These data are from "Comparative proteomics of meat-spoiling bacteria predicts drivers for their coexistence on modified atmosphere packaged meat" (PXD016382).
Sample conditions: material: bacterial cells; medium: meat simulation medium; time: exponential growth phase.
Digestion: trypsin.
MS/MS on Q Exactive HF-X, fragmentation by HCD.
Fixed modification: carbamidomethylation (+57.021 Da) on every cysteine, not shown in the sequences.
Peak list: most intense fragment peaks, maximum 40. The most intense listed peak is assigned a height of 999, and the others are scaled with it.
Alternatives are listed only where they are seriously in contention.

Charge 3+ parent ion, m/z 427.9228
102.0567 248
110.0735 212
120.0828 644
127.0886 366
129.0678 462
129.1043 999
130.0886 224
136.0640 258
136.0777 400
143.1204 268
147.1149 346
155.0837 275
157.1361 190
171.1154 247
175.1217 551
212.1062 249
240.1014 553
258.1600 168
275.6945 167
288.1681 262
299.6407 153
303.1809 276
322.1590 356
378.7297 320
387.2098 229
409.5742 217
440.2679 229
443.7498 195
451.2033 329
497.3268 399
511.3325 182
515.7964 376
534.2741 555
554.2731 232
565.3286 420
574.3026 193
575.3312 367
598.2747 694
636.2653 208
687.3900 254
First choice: KAHLVGTPAM[Oxidation]IK
Match confidence: low, 60%
Precursor neutral mass: 1280.747 Da
Ions assigned:
- Imm-H, 110.07
- y1-NH3, 130.09
- y1, 147.11
- y5^2, 288.17
- y5, 575.33